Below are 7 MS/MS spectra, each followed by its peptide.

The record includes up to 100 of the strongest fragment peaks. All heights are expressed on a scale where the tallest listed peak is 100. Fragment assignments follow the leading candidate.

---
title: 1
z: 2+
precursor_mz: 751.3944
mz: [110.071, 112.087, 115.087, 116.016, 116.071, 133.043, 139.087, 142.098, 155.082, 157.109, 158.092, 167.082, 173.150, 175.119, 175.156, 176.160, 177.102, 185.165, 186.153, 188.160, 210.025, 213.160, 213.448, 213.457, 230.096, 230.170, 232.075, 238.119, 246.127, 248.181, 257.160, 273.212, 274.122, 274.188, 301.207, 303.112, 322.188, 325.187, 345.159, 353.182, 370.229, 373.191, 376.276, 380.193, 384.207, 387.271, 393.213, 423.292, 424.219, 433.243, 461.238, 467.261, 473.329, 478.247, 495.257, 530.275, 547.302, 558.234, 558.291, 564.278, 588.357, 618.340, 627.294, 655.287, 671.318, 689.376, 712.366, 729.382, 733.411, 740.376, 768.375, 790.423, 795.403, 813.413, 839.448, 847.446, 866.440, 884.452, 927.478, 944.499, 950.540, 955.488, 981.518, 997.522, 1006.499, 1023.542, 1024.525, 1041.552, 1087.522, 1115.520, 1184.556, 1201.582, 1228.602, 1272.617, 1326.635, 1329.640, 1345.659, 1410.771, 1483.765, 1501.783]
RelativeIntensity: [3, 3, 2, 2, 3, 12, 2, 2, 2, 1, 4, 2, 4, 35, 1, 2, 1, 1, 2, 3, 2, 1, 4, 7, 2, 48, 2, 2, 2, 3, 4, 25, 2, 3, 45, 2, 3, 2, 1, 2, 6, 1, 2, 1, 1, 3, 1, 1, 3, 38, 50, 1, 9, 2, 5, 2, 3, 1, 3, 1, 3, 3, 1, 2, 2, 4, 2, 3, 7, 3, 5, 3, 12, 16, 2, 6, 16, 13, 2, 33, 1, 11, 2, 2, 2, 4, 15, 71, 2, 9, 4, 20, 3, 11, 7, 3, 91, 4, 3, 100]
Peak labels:
immonium R-NH3	112.087
immonium C(cam)	133.043
internal PG	155.082
y1-H2O	157.109
y1-NH3	158.092
y1	175.119
internal LV-CO	185.165
internal LV	213.160
tag ion	230.170
internal AC(cam)	232.075
internal C(cam)L-CO	246.127
y2-NH3	257.160
a1	273.212
internal C(cam)L	274.122
y2	274.188
b1	301.207
internal AAC(cam)	303.112
internal AC(cam)L	345.159
internal PPGT	353.182
internal C(cam)LV	373.191
y3	387.271
internal PPGTA	424.219
a2	433.243
b2	461.238
internal PPGTAA	495.257
y4-NH3	530.275
y4	547.302
internal PGTAAC(cam)	558.234
b3	558.291
y5	618.340
y6	689.376
b5	712.366
y7	790.423
b6-H2O	795.403
b6	813.413
y8	847.446
b7-H2O	866.440
b7	884.452
y9-NH3	927.478
y9	944.499
b8	955.488
y10-H2O	1023.542
y10-NH3	1024.525
y10	1041.552
a9	1087.522
b9	1115.520
y11-NH3	1184.556
y11	1201.582
b10	1228.602
p	1501.783
Peptide call: (tmt)-AC(cam)PPGTAAC(cam)LVR
ID confidence: 99%

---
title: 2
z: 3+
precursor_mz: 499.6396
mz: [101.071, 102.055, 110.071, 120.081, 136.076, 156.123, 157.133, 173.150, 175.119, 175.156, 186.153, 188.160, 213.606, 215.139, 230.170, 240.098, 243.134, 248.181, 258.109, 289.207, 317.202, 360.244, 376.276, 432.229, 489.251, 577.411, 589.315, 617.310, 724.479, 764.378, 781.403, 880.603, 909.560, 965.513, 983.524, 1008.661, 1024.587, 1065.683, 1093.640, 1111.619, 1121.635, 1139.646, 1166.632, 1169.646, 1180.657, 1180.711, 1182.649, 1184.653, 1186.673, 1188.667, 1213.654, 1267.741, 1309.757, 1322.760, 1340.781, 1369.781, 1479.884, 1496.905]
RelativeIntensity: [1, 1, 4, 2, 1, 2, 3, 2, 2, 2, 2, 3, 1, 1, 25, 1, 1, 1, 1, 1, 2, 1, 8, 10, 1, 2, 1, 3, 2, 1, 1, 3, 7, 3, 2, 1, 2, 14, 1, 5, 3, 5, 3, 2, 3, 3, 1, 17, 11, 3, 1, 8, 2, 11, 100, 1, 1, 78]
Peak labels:
immonium Q	101.071
immonium F	120.081
tag ion	230.170
a1	289.207
b1	317.202
y1	376.276
b2	432.229
b3	489.251
a4	589.315
b4	617.310
b5	764.378
y3	880.603
y4	1008.661
y5	1065.683
a6	1093.640
b6	1121.635
y6	1180.711
p	1496.905
Peptide call: (tmt)-SDGQFK(tmt)K(tmt)
ID confidence: 90%

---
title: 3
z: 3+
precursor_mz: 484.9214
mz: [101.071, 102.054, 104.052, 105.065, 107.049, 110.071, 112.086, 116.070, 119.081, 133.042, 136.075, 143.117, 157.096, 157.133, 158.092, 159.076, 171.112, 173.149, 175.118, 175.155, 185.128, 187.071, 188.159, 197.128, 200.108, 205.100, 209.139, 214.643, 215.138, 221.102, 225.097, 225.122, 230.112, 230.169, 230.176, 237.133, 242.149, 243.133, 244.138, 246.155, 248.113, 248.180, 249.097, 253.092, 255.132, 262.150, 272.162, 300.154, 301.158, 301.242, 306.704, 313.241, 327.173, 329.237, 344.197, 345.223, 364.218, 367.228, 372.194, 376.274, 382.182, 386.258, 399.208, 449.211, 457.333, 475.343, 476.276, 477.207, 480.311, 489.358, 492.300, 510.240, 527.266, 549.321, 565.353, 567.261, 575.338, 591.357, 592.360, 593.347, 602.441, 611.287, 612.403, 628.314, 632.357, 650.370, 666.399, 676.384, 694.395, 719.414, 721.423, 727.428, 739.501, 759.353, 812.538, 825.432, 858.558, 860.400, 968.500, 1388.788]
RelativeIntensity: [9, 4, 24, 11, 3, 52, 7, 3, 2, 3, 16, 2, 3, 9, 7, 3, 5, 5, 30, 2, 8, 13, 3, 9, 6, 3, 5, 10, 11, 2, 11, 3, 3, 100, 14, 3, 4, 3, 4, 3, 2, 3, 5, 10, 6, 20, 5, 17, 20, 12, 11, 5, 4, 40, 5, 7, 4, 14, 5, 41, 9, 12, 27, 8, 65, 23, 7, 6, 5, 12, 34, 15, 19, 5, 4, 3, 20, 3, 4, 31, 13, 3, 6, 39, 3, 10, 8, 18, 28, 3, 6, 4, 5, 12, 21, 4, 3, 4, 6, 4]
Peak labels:
immonium Q	101.071
immonium M	104.052
immonium H	110.071
immonium R-NH3	112.086
immonium Y	136.075
y1-NH3	158.092
y1	175.118
y3++	200.108
internal HS	225.097
internal TQ	230.112
tag ion	230.169
y2-H2O	244.138
y4-H2O++	255.132
y2	262.150
a1	301.242
b1	329.237
y3-NH3	382.182
y3	399.208
b2	492.300
y4-NH3	510.240
y4	527.266
a3	565.353
b3-H2O	575.338
b3	593.347
y5-NH3	611.287
y5	628.314
a4	666.399
b4-H2O	676.384
b4	694.395
y6	759.353
b5	825.432
y7	860.400
Peptide call: (tmt)-VYTTMTQHSR
ID confidence: 99%

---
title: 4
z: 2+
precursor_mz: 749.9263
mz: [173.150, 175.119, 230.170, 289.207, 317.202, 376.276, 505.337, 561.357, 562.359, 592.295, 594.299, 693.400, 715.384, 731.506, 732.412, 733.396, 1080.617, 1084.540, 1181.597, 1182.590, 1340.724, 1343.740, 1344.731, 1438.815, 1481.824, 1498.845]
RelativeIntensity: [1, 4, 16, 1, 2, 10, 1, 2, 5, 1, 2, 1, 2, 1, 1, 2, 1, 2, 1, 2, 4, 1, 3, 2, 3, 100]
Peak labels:
y1	175.119
tag ion	230.170
a1	289.207
b1	317.202
b5	1080.617
p	1498.845
Peptide call: (tmt)-SYK(tmt)ENIMR
ID confidence: 90%

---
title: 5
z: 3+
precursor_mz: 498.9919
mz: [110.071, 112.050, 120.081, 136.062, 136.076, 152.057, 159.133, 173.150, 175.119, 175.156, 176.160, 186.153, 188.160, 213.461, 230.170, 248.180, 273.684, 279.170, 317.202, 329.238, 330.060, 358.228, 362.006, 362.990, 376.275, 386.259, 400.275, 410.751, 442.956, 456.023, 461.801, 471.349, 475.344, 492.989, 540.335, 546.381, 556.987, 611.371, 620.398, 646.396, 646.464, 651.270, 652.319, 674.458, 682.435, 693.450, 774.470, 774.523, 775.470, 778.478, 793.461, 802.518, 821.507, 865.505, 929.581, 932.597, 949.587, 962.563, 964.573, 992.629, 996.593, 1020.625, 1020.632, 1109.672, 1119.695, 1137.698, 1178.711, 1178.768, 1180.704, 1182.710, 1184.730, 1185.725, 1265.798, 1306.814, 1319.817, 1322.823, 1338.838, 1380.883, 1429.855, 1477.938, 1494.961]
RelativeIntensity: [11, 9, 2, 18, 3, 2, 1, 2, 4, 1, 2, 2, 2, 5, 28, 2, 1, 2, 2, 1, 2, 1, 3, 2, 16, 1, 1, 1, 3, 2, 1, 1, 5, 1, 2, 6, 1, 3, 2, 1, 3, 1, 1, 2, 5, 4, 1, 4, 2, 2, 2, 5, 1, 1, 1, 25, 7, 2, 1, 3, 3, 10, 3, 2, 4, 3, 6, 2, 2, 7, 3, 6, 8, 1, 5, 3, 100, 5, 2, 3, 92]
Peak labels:
immonium F	120.081
tag ion	230.170
b1	317.202
y1	376.275
y2	475.344
p-H2O+++	492.989
y3	546.381
a2	646.464
b2	674.458
y4	693.450
a3	774.523
b3	802.518
y5	821.507
b4	949.587
a5	992.629
b5	1020.625
b6	1119.695
y6	1178.768
p	1494.961
Peptide call: (tmt)-SK(tmt)QFAVK(tmt)
ID confidence: 90%

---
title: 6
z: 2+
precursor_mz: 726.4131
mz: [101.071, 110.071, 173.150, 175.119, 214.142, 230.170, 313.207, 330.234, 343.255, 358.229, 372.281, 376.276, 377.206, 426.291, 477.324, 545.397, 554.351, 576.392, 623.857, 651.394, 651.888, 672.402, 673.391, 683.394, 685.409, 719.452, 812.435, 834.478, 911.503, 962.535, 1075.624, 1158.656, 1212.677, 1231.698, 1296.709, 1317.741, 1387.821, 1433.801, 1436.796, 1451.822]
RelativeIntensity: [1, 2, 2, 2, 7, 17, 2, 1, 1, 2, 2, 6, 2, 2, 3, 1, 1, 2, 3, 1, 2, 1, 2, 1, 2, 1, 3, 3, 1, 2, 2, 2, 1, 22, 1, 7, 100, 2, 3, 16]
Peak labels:
immonium Q	101.071
tag ion	230.170
y1	376.276
b1	377.206
b2-CH4SO	426.291
y2	477.324
b3-CH4SO	554.351
y3	576.392
b4-CH4SO	683.394
b5-CH4SO	812.435
y5	834.478
b6-CH4SO	911.503
y6	962.535
y7	1075.624
p	1451.822
Peptide call: (tmt)-M(ox)LQEEVTK(tmt)
ID confidence: 90%

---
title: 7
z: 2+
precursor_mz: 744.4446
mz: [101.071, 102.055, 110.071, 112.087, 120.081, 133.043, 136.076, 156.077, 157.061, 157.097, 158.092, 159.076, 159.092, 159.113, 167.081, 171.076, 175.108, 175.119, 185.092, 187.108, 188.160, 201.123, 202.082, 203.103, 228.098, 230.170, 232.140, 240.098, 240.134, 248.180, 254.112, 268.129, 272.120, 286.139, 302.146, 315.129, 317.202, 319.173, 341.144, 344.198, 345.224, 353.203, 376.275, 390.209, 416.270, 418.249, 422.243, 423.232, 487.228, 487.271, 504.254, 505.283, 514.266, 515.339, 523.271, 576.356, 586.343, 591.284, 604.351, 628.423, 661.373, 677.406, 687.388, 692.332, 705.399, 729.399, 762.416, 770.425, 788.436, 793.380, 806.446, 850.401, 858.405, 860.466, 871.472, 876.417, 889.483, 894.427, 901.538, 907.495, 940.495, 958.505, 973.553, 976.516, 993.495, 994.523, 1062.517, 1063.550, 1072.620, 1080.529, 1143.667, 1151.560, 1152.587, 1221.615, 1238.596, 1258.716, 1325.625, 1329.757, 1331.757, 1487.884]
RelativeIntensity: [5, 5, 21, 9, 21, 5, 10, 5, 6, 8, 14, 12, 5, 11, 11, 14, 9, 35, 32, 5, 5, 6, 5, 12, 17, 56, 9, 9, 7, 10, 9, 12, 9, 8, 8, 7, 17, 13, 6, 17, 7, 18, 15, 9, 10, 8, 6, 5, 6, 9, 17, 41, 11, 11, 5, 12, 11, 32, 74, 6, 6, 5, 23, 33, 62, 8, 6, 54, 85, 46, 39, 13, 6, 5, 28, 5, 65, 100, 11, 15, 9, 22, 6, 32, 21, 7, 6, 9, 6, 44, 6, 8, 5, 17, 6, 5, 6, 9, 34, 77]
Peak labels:
immonium E	102.055
immonium R-NH3	112.087
immonium C(cam)	133.043
y1-NH3	158.092
y1	175.119
tag ion	230.170
b1	317.202
y3	345.224
b2	416.270
b3	515.339
y10++	586.343
b4	628.423
y7	860.466
b6	901.538
y8	973.553
y9	1072.620
b8	1143.667
p	1487.884
Peptide call: (tmt)-SVVLC(cam)LLEVAR
ID confidence: 90%

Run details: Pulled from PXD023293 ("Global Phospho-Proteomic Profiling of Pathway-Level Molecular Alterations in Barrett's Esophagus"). This sample is of Homo sapiens origin. Proteins were cut into peptides with trypsin. MS/MS acquired on Q Exactive HF-X. Fragment peaks have been charge-reduced to 1+ wherever their charge could be determined.